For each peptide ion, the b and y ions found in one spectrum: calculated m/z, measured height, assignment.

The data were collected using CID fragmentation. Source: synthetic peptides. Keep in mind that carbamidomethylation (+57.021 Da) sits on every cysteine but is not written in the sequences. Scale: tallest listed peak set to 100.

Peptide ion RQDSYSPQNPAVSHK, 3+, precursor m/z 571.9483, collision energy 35
244.117	2.0 = b4 2+,
284.172	2.0 = y2,
285.167	1.0 = b2,
319.685	12.0 = y6 2+,
369.164	5.0 = b6 2+,
371.204	11.0 = y3,
376.706	10.0 = y7 2+,
400.194	6.0 = b3,
417.691	4.0 = b7 2+,
440.735	3.0 = y8 2+,
470.272	6.0 = y4,
481.720	9.0 = b8 2+,
487.226	9.0 = b4,
489.262	77.0 = y9 2+,
532.778	21.0 = y10 2+,
538.741	19.0 = b9 2+,
541.309	10.0 = y5,
587.268	3.0 = b10 2+,
614.309	8.0 = y11 2+,
622.786	4.0 = b11 2+,
638.362	61.0 = y6,
650.289	23.0 = b5,
657.826	7.0 = y12 2+,
672.321	8.0 = b12 2+,
715.339	5.0 = y13 2+,
737.321	100.0 = b6,
752.405	31.0 = y7,
784.366	9.0 = b14 2+,
880.464	5.0 = y8,
962.433	13.0 = b8,
977.516	8.0 = y9,
1076.476	9.0 = b9

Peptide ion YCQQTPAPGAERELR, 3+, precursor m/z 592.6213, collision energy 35
288.203	6.0 = y2,
324.101	18.0 = b2,
452.160	5.0 = b3,
464.254	5.0 = y8 2+,
548.299	50.0 = y10 2+,
580.218	6.0 = b4,
598.823	13.0 = y11 2+,
662.852	39.0 = y12 2+,
681.266	6.0 = b5,
726.881	100.0 = y13 2+,
744.830	6.0 = b13 2+,
806.897	3.0 = y14 2+

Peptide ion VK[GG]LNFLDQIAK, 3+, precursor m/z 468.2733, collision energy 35
147.113	3.0 = y1,
218.150	5.0 = y2,
228.152	2.0 = b3 2+,
285.174	1.0 = b4 2+,
287.663	4.0 = y5 2+,
331.234	5.0 = y3,
342.214	3.0 = b2,
344.205	34.0 = y6 2+,
358.708	10.0 = b5 2+,
415.250	43.0 = b6 2+,
417.740	8.0 = y7 2+,
455.298	5.0 = b3,
459.293	20.0 = y4,
472.764	1.0 = b7 2+,
531.303	5.0 = y9 2+,
536.793	2.0 = b8 2+,
569.341	6.0 = b4,
574.320	100.0 = y5,
593.335	12.0 = b9 2+,
628.854	18.0 = b10 2+,
652.372	2.0 = y10 2+,
687.404	20.0 = y6,
716.409	32.0 = b5,
829.493	2.0 = b6,
834.472	1.0 = y7

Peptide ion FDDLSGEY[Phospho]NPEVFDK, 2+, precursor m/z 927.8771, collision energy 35
263.103	1.0 = b2,
378.130	24.0 = b3,
409.208	41.0 = y3,
491.214	8.0 = b4,
508.277	22.0 = y4,
546.226	1.0 = y8 2+,
578.246	25.0 = b5,
635.267	9.0 = b6,
637.319	5.0 = y5,
639.258	9.0 = y10 2+,
682.774	17.0 = y11 2+,
734.372	54.0 = y6,
739.316	12.0 = y12 2+,
764.310	19.0 = b7,
796.829	21.0 = y13 2+,
848.415	49.0 = y7,
854.343	22.0 = y14 2+,
1007.339	11.0 = b8,
1091.444	50.0 = y8,
1121.382	30.0 = b9,
1218.435	3.0 = b10,
1220.487	21.0 = y9,
1277.509	100.0 = y10,
1347.478	18.0 = b11,
1364.541	83.0 = y11,
1446.546	43.0 = b12,
1477.625	7.0 = y12,
1592.652	2.0 = y13,
1593.615	14.0 = b13,
1707.679	5.0 = y14,
1708.641	5.0 = b14

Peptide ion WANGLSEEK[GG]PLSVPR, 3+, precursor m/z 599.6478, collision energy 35
258.124	8.0 = b2,
272.172	9.0 = y2,
286.182	2.0 = y5 2+,
334.708	46.0 = y6 2+,
371.240	9.0 = y3,
372.167	9.0 = b3,
429.188	3.0 = b4,
455.777	22.0 = y7 2+,
458.272	33.0 = y4,
520.298	5.0 = y8 2+,
542.272	17.0 = b5,
565.267	20.0 = b9 2+,
571.356	16.0 = y5,
584.820	12.0 = y9 2+,
613.794	2.0 = b10 2+,
628.336	19.0 = y10 2+,
629.304	3.0 = b6,
668.409	100.0 = y6,
670.336	6.0 = b11 2+,
684.878	6.0 = y11 2+,
713.388	13.0 = y12 2+,
713.852	15.0 = b12 2+,
758.347	4.0 = b7,
763.386	1.0 = b13 2+,
770.410	49.0 = y13 2+,
805.928	24.0 = y14 2+,
811.912	3.0 = b14 2+,
887.389	6.0 = b8,
910.547	2.0 = y7,
1129.527	12.0 = b9

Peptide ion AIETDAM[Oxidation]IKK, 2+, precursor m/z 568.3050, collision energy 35
185.128	24.0 = b2,
275.208	9.0 = y2,
303.686	1.0 = y5 2+,
314.171	11.0 = b3,
388.292	10.0 = y3,
411.723	10.0 = y7 2+,
415.219	7.0 = b4,
476.244	100.0 = y8 2+,
495.252	4.0 = b9 2+,
530.246	19.0 = b5,
532.786	40.0 = y9 2+,
535.327	26.0 = y4,
601.283	4.0 = b6,
606.364	57.0 = y5,
721.391	31.0 = y6,
748.318	8.0 = b7,
822.439	84.0 = y7,
861.402	19.0 = b8,
951.482	97.0 = y8,
989.497	11.0 = b9